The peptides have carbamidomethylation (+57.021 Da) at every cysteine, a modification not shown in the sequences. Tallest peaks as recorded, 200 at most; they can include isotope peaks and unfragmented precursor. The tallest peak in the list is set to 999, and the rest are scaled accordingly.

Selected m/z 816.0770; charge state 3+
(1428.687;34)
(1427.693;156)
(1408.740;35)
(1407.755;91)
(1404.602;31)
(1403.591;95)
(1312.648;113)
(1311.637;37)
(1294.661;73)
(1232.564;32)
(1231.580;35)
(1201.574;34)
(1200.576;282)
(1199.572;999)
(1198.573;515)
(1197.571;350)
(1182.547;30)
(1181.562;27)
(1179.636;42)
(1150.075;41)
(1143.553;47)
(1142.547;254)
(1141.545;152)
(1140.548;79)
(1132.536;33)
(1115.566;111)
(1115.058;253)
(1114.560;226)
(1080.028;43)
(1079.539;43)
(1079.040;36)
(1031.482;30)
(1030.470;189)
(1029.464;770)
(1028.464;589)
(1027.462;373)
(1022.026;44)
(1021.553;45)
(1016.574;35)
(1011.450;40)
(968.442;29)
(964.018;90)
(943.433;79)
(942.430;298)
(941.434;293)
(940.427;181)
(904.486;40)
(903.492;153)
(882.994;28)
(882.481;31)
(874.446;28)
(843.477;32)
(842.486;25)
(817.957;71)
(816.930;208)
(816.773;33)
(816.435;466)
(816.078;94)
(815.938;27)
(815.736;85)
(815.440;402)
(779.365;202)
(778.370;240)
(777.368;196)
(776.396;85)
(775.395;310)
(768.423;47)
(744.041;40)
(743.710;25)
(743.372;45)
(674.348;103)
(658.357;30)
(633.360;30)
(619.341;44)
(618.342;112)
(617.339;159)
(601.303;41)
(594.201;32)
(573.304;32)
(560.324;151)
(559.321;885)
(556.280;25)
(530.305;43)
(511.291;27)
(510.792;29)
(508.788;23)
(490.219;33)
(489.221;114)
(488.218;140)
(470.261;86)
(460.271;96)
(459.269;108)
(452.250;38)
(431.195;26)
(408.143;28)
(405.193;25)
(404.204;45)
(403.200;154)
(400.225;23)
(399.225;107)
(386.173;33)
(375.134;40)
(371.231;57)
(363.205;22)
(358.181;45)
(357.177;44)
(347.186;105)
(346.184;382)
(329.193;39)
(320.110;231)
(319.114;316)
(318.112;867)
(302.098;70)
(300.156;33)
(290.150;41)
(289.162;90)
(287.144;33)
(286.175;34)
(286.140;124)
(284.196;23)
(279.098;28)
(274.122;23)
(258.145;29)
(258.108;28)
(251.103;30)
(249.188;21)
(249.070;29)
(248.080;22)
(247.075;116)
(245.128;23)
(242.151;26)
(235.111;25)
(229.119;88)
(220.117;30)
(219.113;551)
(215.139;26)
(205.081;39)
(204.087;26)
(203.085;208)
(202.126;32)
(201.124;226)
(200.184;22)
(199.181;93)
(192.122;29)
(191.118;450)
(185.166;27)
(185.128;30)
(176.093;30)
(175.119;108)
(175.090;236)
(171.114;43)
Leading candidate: FAADDYEVKLDYLKTDPVTSR
How sure: confident, 99%
Mods: none
Calculated mass: 2445.2064 Da
Share of listed intensity explained: 24%
Bonds covered: 16 of 20
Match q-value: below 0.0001
Species: Paracoccus denitrificans
Neutral mass: 2445.209 Da
Residues whose order the peaks leave open: P17-S20
Peaks accounted for: 175.119: y1 | 191.118: a2 | 192.122: a2 M+1 | 219.113: b2 | 220.117: b2 M+1 | 245.128: y2-NH3 | 258.108: int AAD | 290.150: b3 | 302.098: int ADD | 408.143: int DYE | 452.250: y8++ | 508.788: y9++ | 559.321: y5 | 560.324: y5 M+1 | 674.348: y6 | 743.372: y19+++ | 743.710: y19+++ M+1 | 744.041: y19+++ M+2 | 768.423: y13++ | 775.395: y7 | 776.396: y7 M+1 | 816.078: precursor+++ | 817.957: y14++ | 882.481: y15++ | 903.492: y8 | 964.018: y16++ | 1016.574: y9 | 1079.040: y18++ | 1079.539: y18++ M+1 | 1114.560: y19++ | 1115.058: y19++ M+1 | 1115.566: y19++ M+2 | 1150.075: y20++ | 1179.636: y10 | 1294.661: y11 | 1407.755: y12

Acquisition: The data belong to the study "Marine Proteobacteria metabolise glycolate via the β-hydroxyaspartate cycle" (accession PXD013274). The sample was taken from Paracoccus denitrificans PD1222. Experimental condition: strain: PD1222; material: cells; time: mid-exponential phase; extract: SDS lysate, tryptic peptides (SP3). Protein digestion was performed with trypsin. MS used: Q Exactive.